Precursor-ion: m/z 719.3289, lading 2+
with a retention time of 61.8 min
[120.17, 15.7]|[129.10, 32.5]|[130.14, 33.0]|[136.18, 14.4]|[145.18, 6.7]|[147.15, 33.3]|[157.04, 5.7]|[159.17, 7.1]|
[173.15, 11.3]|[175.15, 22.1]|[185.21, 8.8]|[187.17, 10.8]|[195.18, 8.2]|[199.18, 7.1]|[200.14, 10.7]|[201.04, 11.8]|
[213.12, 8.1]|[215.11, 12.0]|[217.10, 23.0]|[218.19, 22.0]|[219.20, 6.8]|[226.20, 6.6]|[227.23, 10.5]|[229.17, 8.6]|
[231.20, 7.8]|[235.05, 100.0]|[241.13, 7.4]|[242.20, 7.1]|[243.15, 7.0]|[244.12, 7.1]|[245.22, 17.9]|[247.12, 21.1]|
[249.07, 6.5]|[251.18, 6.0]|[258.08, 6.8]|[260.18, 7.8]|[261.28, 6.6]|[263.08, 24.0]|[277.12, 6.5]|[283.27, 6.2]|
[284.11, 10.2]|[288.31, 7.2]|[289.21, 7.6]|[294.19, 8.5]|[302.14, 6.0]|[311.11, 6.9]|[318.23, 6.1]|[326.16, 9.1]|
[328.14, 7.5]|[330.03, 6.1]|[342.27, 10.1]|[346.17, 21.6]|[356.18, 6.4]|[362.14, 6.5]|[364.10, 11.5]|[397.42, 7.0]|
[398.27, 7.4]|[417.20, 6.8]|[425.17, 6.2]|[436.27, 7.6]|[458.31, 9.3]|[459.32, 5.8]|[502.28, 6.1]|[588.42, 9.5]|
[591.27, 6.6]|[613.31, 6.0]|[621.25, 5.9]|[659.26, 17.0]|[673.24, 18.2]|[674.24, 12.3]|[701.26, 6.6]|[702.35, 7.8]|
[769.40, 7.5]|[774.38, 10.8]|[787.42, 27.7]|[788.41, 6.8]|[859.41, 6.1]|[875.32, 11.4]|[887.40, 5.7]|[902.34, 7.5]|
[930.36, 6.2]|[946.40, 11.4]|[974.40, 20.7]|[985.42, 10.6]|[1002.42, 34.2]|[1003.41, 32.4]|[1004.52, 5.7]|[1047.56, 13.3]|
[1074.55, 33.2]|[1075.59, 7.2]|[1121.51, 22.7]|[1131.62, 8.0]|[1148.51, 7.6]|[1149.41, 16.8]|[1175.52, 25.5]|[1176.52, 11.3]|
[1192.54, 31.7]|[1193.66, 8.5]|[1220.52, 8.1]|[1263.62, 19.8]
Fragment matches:
mz,ion
120.17,Imm-F
129.10,y(1)-H2O
130.14,y(1)-NH3
147.15,y(1)
200.14,y(2)-H2O
201.04,y(2)-NH3
218.19,y(2)
235.05,a(2)
245.22,b(2)-H2O
263.08,b(2)
289.21,y(3)
346.17,b(3)-H2O
364.10,b(3)
417.20,b(4)-H2O
436.27,y(4)
502.28,y(9)++
588.42,y(11)++
769.40,y(7)-H2O
787.42,y(7)
788.41,y(7) isotope
902.34,y(8)
974.40,a(9)
985.42,y(9)-H2O or b(9)-NH3
1002.42,b(9)
1074.55,y(10)
1075.59,y(10) isotope
1121.51,a(10)
1131.62,b(10)-H2O
1149.41,b(10)
1175.52,y(11)
1176.52,y(11) isotope
1192.54,a(11)
1220.52,b(11)
Sequence: DFTATDLSEFAAK with a sodium ion in place of a proton (+21.982 Da); the site is not settled [0.90]
Taxon: Homo sapiens
Precursor neutral mass: 1436.643 Da

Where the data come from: The sample derives from Homo sapiens. Recorded for this sample: run type: fraction series; strain: HCCLM3; material: cultured cells; health: hepatocellular carcinoma; medium: DMEM with 10% fetal bovine serum; extract: whole-cell lysate tryptic peptides, high-pH reversed-phase fractionated; fraction: 3. Protein digestion was performed with trypsin. MS/MS on Q Exactive HF, fragmentation by HCD. Fragment tolerance: 0.5 m/z.